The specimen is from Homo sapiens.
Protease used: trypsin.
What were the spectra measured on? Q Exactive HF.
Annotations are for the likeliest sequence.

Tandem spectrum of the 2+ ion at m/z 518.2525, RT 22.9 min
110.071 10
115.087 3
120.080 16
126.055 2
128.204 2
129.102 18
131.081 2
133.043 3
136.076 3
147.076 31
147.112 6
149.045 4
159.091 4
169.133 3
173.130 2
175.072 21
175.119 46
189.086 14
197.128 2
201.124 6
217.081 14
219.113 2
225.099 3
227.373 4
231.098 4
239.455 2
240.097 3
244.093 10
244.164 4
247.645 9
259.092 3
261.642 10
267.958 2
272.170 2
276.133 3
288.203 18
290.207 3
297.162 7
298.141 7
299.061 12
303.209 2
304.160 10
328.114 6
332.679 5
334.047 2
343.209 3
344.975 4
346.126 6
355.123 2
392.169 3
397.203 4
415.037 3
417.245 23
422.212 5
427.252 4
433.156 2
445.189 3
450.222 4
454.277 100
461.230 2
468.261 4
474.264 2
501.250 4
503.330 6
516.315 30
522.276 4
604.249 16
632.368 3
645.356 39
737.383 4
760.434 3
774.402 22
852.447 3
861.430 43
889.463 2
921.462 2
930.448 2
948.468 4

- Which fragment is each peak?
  {"175.119": "y1 +R", "304.160": "y2 +E", "417.245": "y3 +L", "516.315": "y4 +V", "645.356": "y5 +E", "774.402": "y6 +E", "861.430": "y7 +S", "948.468": "y8 +S", "175.072": "b2 +SS", "422.212": "y7-H2O 2+", "930.448": "y8-H2O", "244.093": "b3-H2O", "147.076": "a2", "189.086": "SE-CO internal", "217.081": "SE internal", "231.098": "EE-CO internal", "259.092": "EE internal", "328.114": "SEE-H2O internal", "346.126": "SEE internal", "433.156": "SSEE internal"}

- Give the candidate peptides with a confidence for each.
  SSSEEVLER
Estimated confidence: firm

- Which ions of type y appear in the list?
  y1, y2, y3, y4, y5, y6, y7 and y8.

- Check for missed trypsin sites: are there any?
  Missed cleavages: none.

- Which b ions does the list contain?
  b2.

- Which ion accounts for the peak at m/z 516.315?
  Peak at m/z 516.315, assigned y4: the last 4 residues (VLER), charge 1+.